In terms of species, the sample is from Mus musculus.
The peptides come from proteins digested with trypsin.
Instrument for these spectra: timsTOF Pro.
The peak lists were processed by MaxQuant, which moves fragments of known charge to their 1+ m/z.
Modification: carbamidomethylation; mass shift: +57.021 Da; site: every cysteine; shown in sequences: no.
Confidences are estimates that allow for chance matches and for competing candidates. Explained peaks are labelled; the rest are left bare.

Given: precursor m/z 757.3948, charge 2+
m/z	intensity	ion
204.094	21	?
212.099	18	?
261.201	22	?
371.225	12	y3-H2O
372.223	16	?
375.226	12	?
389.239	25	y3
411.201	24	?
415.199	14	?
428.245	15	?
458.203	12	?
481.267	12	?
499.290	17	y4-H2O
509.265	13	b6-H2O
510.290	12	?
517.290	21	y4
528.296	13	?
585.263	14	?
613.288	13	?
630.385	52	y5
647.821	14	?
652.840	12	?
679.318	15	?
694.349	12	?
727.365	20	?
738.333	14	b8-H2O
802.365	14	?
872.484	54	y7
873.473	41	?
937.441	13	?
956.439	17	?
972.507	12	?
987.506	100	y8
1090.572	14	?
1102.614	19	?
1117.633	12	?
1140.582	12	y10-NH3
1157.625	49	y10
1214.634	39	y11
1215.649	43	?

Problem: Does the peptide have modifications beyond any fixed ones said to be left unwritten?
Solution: None to report.

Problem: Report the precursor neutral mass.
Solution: 1512.775 Da, where the mass equals 2 times (m/z − 1.00728).

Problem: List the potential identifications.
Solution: ADIGGLDNQIQEIK (confidence 99%)